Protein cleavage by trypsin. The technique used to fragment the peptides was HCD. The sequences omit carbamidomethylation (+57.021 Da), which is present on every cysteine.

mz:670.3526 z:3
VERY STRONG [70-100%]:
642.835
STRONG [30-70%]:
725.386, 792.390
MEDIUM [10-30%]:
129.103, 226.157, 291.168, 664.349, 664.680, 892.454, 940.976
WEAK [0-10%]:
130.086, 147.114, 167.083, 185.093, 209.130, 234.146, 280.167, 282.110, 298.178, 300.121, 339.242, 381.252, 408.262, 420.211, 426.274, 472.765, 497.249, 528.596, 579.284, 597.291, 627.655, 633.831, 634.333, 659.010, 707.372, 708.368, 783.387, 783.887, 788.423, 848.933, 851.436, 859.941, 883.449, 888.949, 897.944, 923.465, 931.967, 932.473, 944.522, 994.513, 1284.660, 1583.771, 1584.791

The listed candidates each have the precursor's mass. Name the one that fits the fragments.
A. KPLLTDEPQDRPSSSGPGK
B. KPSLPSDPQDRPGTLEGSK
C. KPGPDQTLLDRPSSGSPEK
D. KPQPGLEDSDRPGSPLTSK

Answer: B

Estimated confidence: 0.99
What each peak is: 129.10 -> y1-H2O, 130.09 -> y1-NH3, 147.11 -> y1, 167.08 -> internal PS-H2O, 185.09 -> internal PS, 209.13 -> b2-NH3, 226.16 -> b2, 234.15 -> y2, 280.17 -> internal PSL-H2O, 282.11 -> internal PSD-H2O, 291.17 -> y3, 298.18 -> internal PSL, 300.12 -> internal PSD, 408.26 -> b4-H2O, 420.21 -> y4, 426.27 -> b4, 472.77 -> y9 2+, 497.25 -> internal PQDR, 597.29 -> internal PSLPSD, 627.66 -> y18 3+, 633.83 -> y12-H2O 2+, 642.84 -> y12 2+, 664.35 -> p-H2O 3+, 664.68 -> p-NH3 3+, 707.37 -> b7-H2O, 725.39 -> b7, 783.39 -> y15-H2O 2+, 783.89 -> y15-H2O 2+ isotope, 788.42 -> y8, 792.39 -> y15 2+, 848.93 -> y16 2+, 851.44 -> b16-NH3 2+, 859.94 -> b16 2+, 883.45 -> y17-H2O 2+, 892.45 -> y17 2+, 923.47 -> b18-NH3 2+, 931.97 -> b18 2+, 932.47 -> b18 2+ isotope, 940.98 -> y18 2+, 944.52 -> y9, 1284.66 -> y12, 1583.77 -> y15